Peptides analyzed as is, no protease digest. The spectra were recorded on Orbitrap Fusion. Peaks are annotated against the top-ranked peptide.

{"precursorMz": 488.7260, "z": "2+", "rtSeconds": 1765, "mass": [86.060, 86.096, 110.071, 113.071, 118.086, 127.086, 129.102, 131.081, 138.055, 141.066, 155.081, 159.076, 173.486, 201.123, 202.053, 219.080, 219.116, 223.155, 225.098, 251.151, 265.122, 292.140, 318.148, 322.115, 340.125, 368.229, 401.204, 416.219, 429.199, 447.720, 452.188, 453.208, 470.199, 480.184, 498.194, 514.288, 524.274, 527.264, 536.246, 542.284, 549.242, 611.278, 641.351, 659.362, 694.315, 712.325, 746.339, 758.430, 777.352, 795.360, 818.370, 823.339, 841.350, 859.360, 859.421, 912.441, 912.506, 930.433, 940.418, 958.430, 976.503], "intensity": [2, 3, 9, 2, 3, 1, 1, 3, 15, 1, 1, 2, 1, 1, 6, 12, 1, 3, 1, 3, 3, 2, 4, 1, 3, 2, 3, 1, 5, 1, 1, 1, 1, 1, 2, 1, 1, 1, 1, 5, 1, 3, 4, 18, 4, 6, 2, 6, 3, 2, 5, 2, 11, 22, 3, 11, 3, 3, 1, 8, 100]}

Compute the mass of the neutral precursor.
That works out to 975.437 Da: (m/z − 1.00728) × 2.

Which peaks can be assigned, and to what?
118.086 (y1), 265.122 (y2), 818.370 (y7), 159.076 (b2), 498.194 (b5), 611.278 (b6), 712.325 (b7), 859.360 (b8), 201.123 (y2-64), 141.066 (b2-18), 480.184 (b5-18), 694.315 (b7-18), 795.360 (b8-64), 841.350 (b8-18), 131.081 (a2), 470.199 (a5), 322.115 (internal DSH-18), 340.125 (internal DSH), 453.208 (internal DSHI), 86.096 (imm(L/I)), 110.071 (imm(H))

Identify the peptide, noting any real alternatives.
  GTDSHITM[+15.9949]V [99%]
Likely interfering peptide: AM[+15.9949]VPGHHIV, charge 2, m/z 488.76; its peaks: 219.080 (b2), 318.148 (b3), 368.229 (y3), 659.362 (y6), 746.339 (b7), 758.430 (y7), 859.421 (b8)